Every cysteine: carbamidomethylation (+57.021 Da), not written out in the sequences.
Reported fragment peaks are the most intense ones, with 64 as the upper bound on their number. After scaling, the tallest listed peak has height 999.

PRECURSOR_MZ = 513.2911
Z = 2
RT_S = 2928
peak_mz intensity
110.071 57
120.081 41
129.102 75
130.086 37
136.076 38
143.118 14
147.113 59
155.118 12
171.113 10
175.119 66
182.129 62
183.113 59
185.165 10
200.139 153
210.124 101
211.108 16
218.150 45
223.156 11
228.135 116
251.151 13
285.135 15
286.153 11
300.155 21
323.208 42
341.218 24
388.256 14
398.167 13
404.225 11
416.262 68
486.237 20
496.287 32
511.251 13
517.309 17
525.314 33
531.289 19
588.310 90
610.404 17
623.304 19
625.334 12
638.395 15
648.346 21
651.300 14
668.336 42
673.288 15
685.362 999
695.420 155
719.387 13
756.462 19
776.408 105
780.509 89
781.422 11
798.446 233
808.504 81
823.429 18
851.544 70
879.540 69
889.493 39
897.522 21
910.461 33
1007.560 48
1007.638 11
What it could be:
#1 QVIPGDQLR [99%]
Explained intensity: 56%
Bonds covered: 7 of 8
Order not shown by the fragments: Q7-L8
Explained peaks:
mz,ion
175.119,y1
416.262,y3
531.289,y4
588.310,y5
685.362,y6
798.446,y7
897.522,y8
228.135,b2
341.218,b3
668.336,y6-NH3
781.422,y7-NH3
210.124,b2-H2O
211.108,b2-NH3
323.208,b3-H2O
200.139,a2
398.167,internal PGDQ
511.251,internal PGDQL

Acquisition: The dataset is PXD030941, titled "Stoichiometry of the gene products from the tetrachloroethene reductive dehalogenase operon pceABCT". Sonication lysis, ultracentrifugation into soluble and membrane fractions, RapiGest, reduction/alkylation, Trypsin/LysC digestion, C18 stage tip; nanoLC C18 150 min gradient on Orbitrap Exploris 480, DDA top10 HCD. The digesting enzyme was trypsin. Measured on Orbitrap Exploris 480.